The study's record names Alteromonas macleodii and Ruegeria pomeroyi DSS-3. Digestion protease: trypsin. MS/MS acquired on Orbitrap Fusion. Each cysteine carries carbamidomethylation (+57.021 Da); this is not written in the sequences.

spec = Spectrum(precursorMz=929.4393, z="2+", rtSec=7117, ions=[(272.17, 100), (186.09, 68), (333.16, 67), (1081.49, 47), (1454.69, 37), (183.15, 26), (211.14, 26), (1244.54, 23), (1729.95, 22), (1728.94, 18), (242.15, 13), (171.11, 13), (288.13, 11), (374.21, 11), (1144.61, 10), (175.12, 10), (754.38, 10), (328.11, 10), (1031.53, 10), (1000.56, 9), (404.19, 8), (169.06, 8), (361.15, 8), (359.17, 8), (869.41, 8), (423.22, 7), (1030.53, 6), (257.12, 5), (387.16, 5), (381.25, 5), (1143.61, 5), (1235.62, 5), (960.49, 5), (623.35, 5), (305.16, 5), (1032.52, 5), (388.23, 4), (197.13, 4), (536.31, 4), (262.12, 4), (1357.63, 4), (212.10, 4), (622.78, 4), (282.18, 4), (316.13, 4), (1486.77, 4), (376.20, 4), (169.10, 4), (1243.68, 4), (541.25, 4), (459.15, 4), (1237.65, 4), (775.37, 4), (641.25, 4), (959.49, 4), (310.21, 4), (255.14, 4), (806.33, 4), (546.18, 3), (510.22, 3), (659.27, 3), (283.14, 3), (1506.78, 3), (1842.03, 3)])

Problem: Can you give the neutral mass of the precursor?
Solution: 1856.864 Da, the result of (m/z minus 1.00728) times 2.

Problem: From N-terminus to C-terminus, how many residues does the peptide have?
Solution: Its length is 16 residues.

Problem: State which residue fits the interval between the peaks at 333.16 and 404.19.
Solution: Observed 71.03, residue mass 71.04, matched to alanine (A).

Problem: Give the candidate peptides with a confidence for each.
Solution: ANFAPIYPDDMSLFEK 99%

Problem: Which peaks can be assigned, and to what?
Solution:
- y3, 423.22
- y4, 536.31
- y6, 754.38
- y7, 869.41
- y9, 1081.49
- y9++, 541.25
- y10, 1244.54
- y10++, 622.78
- y11, 1357.63
- y12, 1454.69
- b2, 186.09
- b3, 333.16
- b4, 404.19
- b2-NH3, 169.06
- b3-NH3, 316.13
- b4-NH3, 387.16
- a3, 305.16
- a4, 376.20
- internal-AP, 169.10
- internal-PI-CO, 183.15
- internal-PI, 211.14
- internal-NF, 262.12
- internal-API, 282.18
- internal-PDD, 328.11
- internal-PIY, 374.21
- internal-PDDM, 459.15
- internal-PDDMS, 546.18
- internal-PDDMSL, 659.27
Probably mixed in: AQGLGDAVIAALSANDAAAR, charge 2, m/z 927.99; its peaks: y1 175.12, b3 257.12, y4 388.23, y8 775.37, y10 959.49, y11 1030.53, y12 1143.61